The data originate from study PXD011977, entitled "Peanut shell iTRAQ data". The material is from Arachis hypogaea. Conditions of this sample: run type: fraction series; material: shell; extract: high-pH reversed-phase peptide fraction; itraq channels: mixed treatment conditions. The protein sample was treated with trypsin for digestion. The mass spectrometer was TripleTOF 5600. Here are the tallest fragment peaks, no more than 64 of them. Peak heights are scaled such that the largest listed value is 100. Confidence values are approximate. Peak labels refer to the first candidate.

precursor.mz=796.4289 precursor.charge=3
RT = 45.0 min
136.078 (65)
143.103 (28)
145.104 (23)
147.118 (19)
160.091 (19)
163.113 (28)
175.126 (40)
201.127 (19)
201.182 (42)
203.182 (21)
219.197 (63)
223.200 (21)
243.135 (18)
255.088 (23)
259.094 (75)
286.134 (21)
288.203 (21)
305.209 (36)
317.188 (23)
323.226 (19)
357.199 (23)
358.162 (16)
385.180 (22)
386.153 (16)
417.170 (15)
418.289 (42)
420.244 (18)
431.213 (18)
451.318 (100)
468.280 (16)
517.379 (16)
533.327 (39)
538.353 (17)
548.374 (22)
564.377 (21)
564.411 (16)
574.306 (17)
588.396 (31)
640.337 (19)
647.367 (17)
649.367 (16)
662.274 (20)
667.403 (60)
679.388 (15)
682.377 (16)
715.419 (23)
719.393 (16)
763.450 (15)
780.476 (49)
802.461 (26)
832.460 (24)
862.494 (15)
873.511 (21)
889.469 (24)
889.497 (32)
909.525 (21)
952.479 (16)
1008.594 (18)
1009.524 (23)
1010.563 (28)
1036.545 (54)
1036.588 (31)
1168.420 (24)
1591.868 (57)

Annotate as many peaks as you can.
451.318 -> y(1) +K[iTRAQ8plex], 667.403 -> y(3) +SE, 780.476 -> y(4) +I, 909.525 -> y(5) +E, 1010.563 -> y(6) +T, 418.289 -> b(1) +[iTRAQ8plex]-L, 588.396 -> b(3) +VA, 832.460 -> b(5) +ED, 889.497 -> b(6) +G, 1036.545 -> b(7) +F, 763.450 -> y(4)-NH3, 431.213 -> internal TEIS, 305.209 -> tag ion

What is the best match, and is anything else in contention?
[iTRAQ8plex]-LVAEDGFLEVTEISEK[iTRAQ8plex] (prob. 99%)

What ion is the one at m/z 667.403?
The ion y(3) accounts for m/z 667.403: the last 3 residues (SEK), charge 1+.

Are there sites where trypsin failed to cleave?
None present.

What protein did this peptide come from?
DNA topoisomerase (Ahy_A04g021518, A0A445DKK9), residues 312 to 327; the same sequence is also encoded elsewhere (other genes: 1).

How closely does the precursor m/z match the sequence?
We calculate m/z 796.4437, so the error is -18.6 ppm.